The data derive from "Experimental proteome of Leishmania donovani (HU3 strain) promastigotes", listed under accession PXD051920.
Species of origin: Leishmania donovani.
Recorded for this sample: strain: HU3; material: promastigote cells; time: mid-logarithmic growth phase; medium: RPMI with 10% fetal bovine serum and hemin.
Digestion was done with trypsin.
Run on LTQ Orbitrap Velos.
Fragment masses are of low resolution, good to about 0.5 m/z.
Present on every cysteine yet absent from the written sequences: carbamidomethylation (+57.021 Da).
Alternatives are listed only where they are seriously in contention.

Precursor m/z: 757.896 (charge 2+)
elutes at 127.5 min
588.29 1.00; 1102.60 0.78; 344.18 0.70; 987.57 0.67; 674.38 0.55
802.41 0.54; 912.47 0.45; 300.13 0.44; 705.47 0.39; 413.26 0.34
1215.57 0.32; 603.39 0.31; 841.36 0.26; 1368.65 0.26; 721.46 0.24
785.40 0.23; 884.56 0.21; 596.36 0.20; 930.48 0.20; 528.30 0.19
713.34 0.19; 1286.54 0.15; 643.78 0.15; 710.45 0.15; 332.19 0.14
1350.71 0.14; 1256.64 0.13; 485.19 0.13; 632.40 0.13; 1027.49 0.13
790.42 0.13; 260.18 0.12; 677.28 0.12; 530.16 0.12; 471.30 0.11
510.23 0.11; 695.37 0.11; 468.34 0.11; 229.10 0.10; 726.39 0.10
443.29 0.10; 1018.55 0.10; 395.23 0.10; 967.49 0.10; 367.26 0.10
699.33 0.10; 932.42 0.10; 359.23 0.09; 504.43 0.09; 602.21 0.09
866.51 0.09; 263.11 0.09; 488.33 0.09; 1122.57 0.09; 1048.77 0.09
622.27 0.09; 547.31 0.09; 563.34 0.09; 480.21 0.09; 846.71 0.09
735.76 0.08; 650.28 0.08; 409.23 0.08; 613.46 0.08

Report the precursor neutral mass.
M = (m/z − 1.00728) × 2 = 1513.777 Da.

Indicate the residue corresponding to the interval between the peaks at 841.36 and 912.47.
A gap of 71.11 fits alanine (A), residue mass 71.04.

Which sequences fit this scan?
DLALDGQQADDIIK (very strong)

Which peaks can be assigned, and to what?
mz,ion
260.18,y2
488.33,y4
603.39,y5
674.38,y6
802.41,y7
930.48,y8
987.57,y9
1102.60,y10
1215.57,y11
1286.54,y12
643.78,y12^2
229.10,b2
300.13,b3
413.26,b4
528.30,b5
713.34,b7
841.36,b8
912.47,b9
1027.49,b10
1368.65,b13
471.30,y4-NH3
785.40,y7-NH3
395.23,b4-H2O
510.23,b5-H2O
695.37,b7-H2O
1350.71,b13-H2O